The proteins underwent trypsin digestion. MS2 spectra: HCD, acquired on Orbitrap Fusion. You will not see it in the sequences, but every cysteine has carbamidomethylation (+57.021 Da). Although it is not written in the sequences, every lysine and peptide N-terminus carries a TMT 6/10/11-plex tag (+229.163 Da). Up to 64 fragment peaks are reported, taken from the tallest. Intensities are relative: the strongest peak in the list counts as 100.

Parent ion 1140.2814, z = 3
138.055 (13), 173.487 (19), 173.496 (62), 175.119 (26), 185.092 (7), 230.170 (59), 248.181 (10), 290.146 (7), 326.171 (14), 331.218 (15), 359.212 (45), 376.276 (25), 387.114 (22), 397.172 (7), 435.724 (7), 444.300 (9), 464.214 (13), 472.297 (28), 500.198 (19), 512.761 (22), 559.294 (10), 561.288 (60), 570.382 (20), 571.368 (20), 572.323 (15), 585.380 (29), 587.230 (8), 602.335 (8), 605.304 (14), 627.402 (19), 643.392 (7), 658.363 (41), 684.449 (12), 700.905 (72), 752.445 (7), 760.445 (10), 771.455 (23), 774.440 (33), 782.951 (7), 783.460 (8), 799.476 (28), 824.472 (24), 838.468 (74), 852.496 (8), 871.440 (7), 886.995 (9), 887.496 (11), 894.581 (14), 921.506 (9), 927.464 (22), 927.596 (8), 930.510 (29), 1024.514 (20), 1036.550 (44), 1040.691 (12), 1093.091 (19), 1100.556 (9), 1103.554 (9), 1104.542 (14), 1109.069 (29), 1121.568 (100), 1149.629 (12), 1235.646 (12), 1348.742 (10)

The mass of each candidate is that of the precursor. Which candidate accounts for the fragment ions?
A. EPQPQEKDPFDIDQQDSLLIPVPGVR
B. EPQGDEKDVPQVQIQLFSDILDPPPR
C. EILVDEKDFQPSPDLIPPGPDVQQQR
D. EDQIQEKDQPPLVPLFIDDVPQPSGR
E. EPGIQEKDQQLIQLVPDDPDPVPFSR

C fits best. b and y ions matched: 2 for A, 2 for B, 23 for C, 2 for D and 2 for E.

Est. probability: 99%
Matched peaks: y1 = 175.119, PS internal = 185.092, intact tag = 230.170, PDL internal = 326.171, a1 = 331.218, b1 = 359.212, PSPD internal = 397.172, y7 2+ = 435.724, a2 = 444.300, PPGPD internal = 464.214, b2 = 472.297, y9 2+ = 512.761, y4 = 559.294, y10 2+ = 561.288, b3 = 585.380, DEK internal = 602.335, b7 2+ = 643.392, y5 = 658.363, b4 = 684.449, b8 2+ = 700.905, b9 2+ = 774.440, b5 = 799.476, b10 2+ = 838.468, b11 2+ = 886.995, b11 2+ 13C = 887.496, b12-H2O 2+ = 921.506, y8 = 927.464, b12 2+ = 930.510, y9 = 1024.514, b14 2+ = 1036.550, b15 2+ = 1093.091, y10-H2O = 1103.554, y10-NH3 = 1104.542, y10 = 1121.568, b16 2+ = 1149.629